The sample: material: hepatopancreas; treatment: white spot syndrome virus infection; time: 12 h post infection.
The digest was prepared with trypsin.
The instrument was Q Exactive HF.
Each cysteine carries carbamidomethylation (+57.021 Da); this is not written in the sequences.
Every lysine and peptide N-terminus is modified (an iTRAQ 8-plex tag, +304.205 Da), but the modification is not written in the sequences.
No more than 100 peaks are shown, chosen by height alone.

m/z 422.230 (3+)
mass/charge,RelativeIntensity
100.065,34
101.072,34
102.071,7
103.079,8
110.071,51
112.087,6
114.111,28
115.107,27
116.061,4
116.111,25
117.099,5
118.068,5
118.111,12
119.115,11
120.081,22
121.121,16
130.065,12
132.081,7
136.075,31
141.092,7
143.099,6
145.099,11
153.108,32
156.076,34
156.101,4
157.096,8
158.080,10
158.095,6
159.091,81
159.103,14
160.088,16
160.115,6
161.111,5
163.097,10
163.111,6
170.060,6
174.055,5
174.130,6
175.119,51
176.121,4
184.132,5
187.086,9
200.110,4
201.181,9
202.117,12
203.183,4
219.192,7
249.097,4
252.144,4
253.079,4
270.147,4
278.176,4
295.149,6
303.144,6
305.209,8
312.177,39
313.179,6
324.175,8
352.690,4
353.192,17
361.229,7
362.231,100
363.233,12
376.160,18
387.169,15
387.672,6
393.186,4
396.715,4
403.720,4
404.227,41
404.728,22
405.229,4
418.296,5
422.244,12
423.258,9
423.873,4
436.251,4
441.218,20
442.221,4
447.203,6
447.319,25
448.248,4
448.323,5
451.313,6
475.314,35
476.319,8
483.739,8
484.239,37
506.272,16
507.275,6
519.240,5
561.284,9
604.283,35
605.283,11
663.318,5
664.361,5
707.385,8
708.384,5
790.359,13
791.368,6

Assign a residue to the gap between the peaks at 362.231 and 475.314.
Here the gap is 113.083, a match for leucine or isoleucine (L/I) with its residue mass of 113.084.

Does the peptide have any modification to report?
No, none to report.

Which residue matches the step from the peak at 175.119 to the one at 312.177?
It works out to 137.058, which fits histidine (H) (residue mass 137.059).

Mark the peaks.
175.119	y1
312.177	y2
441.218	y3
604.283	y4
790.359	y5
362.231	b1
475.314	b2
158.095	y1-NH3
295.149	y2-NH3
387.169	y5-NH3²⁺
447.319	a2
110.071	H immonium
112.087	R-NH3 immonium
136.075	Y immonium
159.091	W immonium
305.209	intact tag
114.111	reporter
115.107	reporter
116.111	reporter
118.111	reporter
119.115	reporter
121.121	reporter
176.121	y1 M+1
313.179	y2 M+1
363.233	b1 M+1
387.672	y5-NH3²⁺ M+1
442.221	y3 M+1
448.323	a2 M+1
476.319	b2 M+1
605.283	y4 M+1
791.368	y5 M+1

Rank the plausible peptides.
GIWYEHR (confidence 98%)

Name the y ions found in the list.
y1, y2, y3, y4 and y5.